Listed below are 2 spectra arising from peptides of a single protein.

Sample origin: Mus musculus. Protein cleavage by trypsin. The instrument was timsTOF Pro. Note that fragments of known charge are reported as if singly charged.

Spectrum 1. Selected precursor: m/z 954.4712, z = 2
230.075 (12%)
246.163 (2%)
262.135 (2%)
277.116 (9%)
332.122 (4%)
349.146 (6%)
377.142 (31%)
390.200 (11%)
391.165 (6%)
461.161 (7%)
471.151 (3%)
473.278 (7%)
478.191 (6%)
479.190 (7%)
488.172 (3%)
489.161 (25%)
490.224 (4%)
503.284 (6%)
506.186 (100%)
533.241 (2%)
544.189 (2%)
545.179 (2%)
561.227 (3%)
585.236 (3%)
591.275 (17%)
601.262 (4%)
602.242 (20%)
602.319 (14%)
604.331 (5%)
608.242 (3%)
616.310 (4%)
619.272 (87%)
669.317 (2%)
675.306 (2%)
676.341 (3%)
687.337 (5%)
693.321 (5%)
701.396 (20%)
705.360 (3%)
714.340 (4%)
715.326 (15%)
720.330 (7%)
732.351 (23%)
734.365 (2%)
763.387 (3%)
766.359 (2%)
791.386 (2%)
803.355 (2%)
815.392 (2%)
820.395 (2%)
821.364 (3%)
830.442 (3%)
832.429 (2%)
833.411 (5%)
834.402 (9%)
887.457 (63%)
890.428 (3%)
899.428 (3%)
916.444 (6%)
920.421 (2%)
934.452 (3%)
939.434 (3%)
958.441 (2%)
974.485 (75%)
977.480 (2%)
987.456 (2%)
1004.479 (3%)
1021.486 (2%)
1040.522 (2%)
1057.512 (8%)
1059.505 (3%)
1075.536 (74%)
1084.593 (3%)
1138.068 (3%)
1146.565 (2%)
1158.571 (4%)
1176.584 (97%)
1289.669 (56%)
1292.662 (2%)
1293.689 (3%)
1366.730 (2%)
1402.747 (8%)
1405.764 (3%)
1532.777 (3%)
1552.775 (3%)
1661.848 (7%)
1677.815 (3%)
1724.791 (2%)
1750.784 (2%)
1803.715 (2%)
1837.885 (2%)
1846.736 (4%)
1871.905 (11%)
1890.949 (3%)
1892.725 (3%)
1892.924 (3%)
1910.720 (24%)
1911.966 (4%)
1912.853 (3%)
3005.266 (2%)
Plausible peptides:
1. DNFEIITTSGEVENLAR - very high
Fragment annotation: 230.075 [b2+]; 277.116 [int(FE)]; 349.146 [a3+]; 377.142 [b3+]; 390.200 [int(FEI)]; 473.278 [y4+]; 478.191 [a4+]; 488.172 [b4-H2O+]; 489.161 [b4-NH3+]; 503.284 [int(FEII)]; 506.186 [b4+]; 591.275 [a5+]; 601.262 [b5-H2O+]; 602.242 [b5-NH3+]; 602.319 [y5+]; 619.272 [b5+]; 701.396 [y6+]; 714.340 [b6-H2O+]; 715.326 [b6-NH3+]; 732.351 [b6+]; 815.392 [b7-H2O+]; 830.442 [y7+]; 833.411 [b7+]; 887.457 [y8+]; 916.444 [b8-H2O+]; 934.452 [b8+]; 974.485 [y9+]; 1021.486 [b9+]; 1057.512 [y10-H2O+]; 1075.536 [y10+]; 1158.571 [y11-H2O+]; 1176.584 [y11+]; 1289.669 [y12+]; 1402.747 [y13+]; 1661.848 [y15-NH3+]

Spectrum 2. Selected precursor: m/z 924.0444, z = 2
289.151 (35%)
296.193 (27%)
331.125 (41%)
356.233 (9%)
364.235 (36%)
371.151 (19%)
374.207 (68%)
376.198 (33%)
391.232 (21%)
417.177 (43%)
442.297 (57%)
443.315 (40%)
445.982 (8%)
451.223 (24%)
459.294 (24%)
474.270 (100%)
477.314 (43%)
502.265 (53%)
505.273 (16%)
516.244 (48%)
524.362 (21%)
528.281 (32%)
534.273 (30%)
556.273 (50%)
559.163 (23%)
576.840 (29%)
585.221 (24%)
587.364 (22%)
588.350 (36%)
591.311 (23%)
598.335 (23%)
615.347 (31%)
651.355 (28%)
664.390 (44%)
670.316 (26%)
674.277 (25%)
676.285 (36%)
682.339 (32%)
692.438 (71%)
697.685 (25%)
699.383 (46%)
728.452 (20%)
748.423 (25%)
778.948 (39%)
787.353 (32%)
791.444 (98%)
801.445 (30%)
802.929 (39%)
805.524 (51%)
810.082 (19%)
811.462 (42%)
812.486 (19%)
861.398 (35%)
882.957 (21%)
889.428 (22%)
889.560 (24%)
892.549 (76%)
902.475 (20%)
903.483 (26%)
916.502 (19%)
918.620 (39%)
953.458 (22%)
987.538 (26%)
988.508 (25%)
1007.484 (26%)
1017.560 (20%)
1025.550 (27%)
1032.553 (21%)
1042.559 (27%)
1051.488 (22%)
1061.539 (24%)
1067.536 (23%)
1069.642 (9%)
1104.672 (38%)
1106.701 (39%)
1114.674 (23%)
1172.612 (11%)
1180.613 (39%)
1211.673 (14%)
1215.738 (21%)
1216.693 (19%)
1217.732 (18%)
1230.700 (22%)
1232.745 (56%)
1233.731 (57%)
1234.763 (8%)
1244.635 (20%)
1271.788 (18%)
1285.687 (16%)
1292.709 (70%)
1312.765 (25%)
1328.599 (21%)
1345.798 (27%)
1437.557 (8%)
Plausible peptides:
1. ILM[Oxidation]QLQADILHIPVVK - very high
Fragment annotation: 296.193 [int(PVV)]; 374.207 [b3+]; 442.297 [y4+]; 474.270 [a4+]; 477.314 [int(ILHI)]; 502.265 [b4+]; 598.335 [b5-NH3+]; 615.347 [b5+]; 692.438 [y6+]; 801.445 [b14++]; 805.524 [y7+]; 918.620 [y8+]; 1025.550 [b9-NH3+]; 1042.559 [b9+]; 1104.672 [y10+]; 1232.745 [y11+]; 1292.709 [b11+]; 1345.798 [y12+]

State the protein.
Glycerol kinase 2 (Gk2, Q9WU65).

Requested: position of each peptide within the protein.
DNFEIITTSGEVENLAR (334-350), ILMQLQADILHIPVVK (433-448).

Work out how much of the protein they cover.
Of the 554 residues in the protein, the peptides cover 33, or 6%.